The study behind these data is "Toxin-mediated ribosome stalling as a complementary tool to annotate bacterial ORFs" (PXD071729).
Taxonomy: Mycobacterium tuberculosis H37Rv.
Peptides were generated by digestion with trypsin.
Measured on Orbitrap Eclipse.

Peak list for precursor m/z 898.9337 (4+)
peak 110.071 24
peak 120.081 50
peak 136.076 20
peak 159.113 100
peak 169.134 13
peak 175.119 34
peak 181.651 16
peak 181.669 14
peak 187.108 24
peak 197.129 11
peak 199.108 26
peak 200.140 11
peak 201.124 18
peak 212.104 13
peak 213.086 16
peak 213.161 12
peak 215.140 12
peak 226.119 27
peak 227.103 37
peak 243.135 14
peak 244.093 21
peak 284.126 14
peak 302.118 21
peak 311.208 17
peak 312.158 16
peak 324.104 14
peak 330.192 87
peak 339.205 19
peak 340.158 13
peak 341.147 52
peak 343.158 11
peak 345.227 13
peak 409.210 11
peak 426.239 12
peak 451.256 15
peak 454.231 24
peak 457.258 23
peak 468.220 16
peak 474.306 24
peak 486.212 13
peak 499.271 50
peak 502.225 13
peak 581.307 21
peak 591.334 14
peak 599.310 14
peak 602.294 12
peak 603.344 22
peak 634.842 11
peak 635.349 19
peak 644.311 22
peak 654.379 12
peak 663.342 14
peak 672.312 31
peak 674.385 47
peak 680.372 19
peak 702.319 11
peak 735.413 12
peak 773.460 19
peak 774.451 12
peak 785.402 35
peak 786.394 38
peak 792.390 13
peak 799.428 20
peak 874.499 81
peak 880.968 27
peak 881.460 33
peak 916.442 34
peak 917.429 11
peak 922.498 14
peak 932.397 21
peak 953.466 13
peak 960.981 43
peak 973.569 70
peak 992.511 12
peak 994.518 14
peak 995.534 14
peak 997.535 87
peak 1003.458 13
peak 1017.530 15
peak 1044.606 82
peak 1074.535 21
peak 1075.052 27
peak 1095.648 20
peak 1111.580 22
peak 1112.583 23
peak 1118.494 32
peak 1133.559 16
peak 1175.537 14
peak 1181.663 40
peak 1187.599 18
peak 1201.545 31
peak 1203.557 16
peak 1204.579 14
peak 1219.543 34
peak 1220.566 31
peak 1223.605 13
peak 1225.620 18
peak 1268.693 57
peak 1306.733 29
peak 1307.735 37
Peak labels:
  175.12 y1+ +R
  474.31 y4+ +SVI
  603.34 y5+ +E
  674.39 y6+ +A
  773.46 y7+ +V
  874.50 y8+ +T
  973.57 y9+ +V
  1044.61 y10+ +A
  1181.66 y11+ +H
  591.33 y11++
  1268.69 y12+ +S
  634.84 y12++
  799.43 y15++ +ETV
  880.97 y16++ +Y
  960.98 y17++ +C[Carbamidomethyl]
  1017.53 y18++ +L
  1074.54 y19++ +N
  1187.60 y21++ +PE
  187.11 b2+ +SV
  672.31 b6+
  785.40 b7+ +L
  916.44 b8+ +M
  1003.46 b9+ +S
  1118.49 b10+ +D
  1219.54 b11+ +T
  1201.55 b11-H2O+
  159.11 a2+
  199.11 internal TP
  201.12 internal TV
  213.16 internal VI
  227.10 internal PE
  244.09 internal EN
  324.10 internal C[Carbamidomethyl]Y
  341.15 internal PEN
  454.23 internal PENL
  486.21 internal ANYH
  110.07 imm(H)
  136.08 imm(Y)
Best hit: SVANYHLMSDTPENLC[Carbamidomethyl]YETVSHAVTVAESVIR, probability 0.99
Mods: carbamidomethylation on C16 | Elemental formula: C154H242N42O53S2 | Calculated monoisotopic mass: 3591.6974 Da | Precursor mass error: +2.3 ppm | Explained intensity: 49% | Cleavages seen: 22 of 31 | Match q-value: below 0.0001